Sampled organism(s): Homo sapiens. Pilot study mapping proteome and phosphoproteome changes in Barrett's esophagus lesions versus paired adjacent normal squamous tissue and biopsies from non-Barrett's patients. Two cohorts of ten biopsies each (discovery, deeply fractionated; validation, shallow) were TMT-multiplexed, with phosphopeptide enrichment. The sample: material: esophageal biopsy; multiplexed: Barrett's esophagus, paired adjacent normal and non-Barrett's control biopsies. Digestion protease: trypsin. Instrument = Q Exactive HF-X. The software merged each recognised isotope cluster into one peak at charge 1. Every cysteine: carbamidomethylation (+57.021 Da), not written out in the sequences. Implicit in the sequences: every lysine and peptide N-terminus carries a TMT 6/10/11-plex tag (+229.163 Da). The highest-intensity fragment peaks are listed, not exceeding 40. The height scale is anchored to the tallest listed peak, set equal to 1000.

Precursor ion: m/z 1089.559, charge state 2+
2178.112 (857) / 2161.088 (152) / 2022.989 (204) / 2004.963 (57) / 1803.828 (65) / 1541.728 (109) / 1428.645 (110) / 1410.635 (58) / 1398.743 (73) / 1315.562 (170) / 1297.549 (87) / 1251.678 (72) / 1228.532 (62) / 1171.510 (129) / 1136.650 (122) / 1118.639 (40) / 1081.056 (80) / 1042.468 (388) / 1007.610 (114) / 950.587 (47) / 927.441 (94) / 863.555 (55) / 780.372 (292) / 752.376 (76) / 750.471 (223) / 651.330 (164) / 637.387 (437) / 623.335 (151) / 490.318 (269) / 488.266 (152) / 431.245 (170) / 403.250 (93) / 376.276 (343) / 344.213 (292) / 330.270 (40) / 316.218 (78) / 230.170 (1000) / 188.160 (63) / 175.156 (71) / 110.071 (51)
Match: NSGYEFDEGSIIFNK
How sure: 0.99
Chemical formula: C93[13C]8H150N20[15N]2O31; Calculated monoisotopic mass: 2177.1046 Da; Explained intensity: 90%; Source protein: ATP synthase F(1) complex subunit gamma, mitochondrial (ATP5F1C, P36542); Specificity: one end was not made by the enzyme; Order taken from the database: none
Peaks accounted for: 230.170 intact tag | 316.218 a1 | 344.213 b1 | 376.276 y1 | 403.250 a2 | 431.245 b2 | 488.266 b3 | 490.318 y2 | 623.335 a4 | 637.387 y3 | 651.330 b4 | 750.471 y4 | 752.376 a5 | 780.372 b5 | 863.555 y5 | 927.441 b6 | 950.587 y6 | 1007.610 y7 | 1042.468 b7 | 1081.056 parent-NH3 2+ | 1118.639 y8-H2O | 1136.650 y8 | 1171.510 b8 | 1228.532 b9 | 1251.678 y9 | 1297.549 b10-H2O | 1315.562 b10 | 1398.743 y10 | 1410.635 b11-H2O | 1428.645 b11 | 1541.728 b12 | 2178.112 parent